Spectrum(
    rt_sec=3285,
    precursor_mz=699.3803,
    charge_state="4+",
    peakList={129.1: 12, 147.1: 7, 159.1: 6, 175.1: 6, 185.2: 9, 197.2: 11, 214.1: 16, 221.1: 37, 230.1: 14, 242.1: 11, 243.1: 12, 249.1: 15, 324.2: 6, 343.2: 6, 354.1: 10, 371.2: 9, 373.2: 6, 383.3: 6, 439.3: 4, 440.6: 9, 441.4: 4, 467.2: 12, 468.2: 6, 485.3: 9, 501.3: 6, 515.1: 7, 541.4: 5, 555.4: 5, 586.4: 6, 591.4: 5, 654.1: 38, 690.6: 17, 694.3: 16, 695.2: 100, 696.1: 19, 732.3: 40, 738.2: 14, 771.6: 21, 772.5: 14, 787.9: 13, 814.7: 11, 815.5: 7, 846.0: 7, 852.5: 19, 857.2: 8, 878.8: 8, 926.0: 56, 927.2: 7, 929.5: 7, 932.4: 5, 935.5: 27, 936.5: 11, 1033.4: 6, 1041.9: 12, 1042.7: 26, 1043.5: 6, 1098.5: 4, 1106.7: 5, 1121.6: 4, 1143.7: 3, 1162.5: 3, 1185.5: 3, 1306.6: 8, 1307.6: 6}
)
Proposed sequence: QLELVEPSGWIHVPLTDNHKKPTR - 99%
Mods: none; Chemical formula: C126H200N36O36; Monoisotopic mass: 2793.4926 Da; Precursor mass error: -0.2 ppm; Intensity explained: 32%; Bonds covered: 8 of 23; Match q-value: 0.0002; Source protein: Anaphase-promoting complex subunit 10 (ANAPC10, Q9UM13); Protein positions: 110-133; Taxon: Homo sapiens; Order taken from the database: Q1-L2, L4-V5, P7-V13, P14-K20, P22-T23
Annotation: {"imm(W)": 159.1, "y1": 175.1, "a2": 214.1, "b2": 242.1, "a3": 343.2, "b3-NH3": 354.1, "b3": 371.2, "y3": 373.2, "b4-NH3": 467.2, "y4": 501.3, "a5": 555.4, "y11²⁺": 654.1, "b6-H2O or y12-H2O²⁺": 694.3, "y19-H2O³⁺": 732.3, "y19³⁺": 738.2, "b9-H2O": 935.5, "y18²⁺": 1041.9, "y19²⁺": 1106.7, "b10-H2O": 1121.6, "y11": 1306.6, "y11 iso1": 1307.6}

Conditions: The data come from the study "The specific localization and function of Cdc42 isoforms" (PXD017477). Organism of origin: Homo sapiens. Conditions of this sample: strain: HEK; material: cell lysate; extract: GFP-Trap immunoprecipitation, on-bead trypsin/LysC digest; time: 2 days after transfection. The proteins underwent trypsin digestion. Fragmentation was carried out by HCD, with Orbitrap Fusion as the instrument. Expect fragment mass errors of up to 0.5 m/z.